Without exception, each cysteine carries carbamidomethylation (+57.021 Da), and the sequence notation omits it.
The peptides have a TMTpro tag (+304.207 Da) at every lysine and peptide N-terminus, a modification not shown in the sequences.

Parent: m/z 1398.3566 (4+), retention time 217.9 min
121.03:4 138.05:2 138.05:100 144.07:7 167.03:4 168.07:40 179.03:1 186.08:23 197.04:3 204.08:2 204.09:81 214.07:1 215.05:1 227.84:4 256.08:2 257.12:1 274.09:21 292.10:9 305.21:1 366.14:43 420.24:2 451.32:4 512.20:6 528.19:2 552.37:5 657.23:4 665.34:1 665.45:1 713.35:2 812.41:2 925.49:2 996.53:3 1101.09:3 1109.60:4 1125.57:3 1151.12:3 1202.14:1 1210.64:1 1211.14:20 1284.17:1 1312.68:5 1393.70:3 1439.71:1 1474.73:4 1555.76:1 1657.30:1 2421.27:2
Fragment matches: 451.32 y1, 552.37 y2, 665.45 y3, 420.24 b1, 665.34 b4, 812.41 b5, 925.49 b6, 996.53 b7, 1125.57 b8, 1439.71 b10, 138.05 ox HexNAc fragment, 144.07 ox HexNAc fragment, 168.07 ox HexNAc-2H2O, 186.08 ox HexNAc-H2O, 204.09 ox HexNAc, 274.09 ox NeuAc-H2O, 292.10 ox NeuAc, 366.14 ox HexHexNAc, 512.20 ox HexHexNAcFuc, 528.19 ox Hex2HexNAc, 657.23 ox HexHexNAcNeuAc, 1109.60 Y0²⁺, 1211.14 Y1²⁺, 1284.17 Y1+Fuc²⁺, 1312.68 Y2²⁺, 1393.70 Y3²⁺, 1474.73 Y4²⁺, 1555.76 Y5²⁺, 2421.27 Y1, 305.21 whole tag
Peptide matches:
* DASSFLAEWQN[+3372.1902]ITK	0.90
Mods: an N-glycan of composition HexNAc6Hex7Fuc1NeuAc3 on N11
Formula: C217[13C]14H367N29[15N]4O123
Precursor mass error: +2.6 ppm
Cleavages seen: 10 of 13
Taxon: Homo sapiens
Measured neutral mass: 5589.397 Da
Order not shown by the fragments: A2-S4, W9-Q10

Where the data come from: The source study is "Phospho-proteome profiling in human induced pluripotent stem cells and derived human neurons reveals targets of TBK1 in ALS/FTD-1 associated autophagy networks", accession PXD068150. The sample derives from Homo sapiens. Sample details: method: TMTpro 18-plex, Orbitrap HCD MS2. The proteins had been digested by trypsin. Fragment ions were generated by HCD.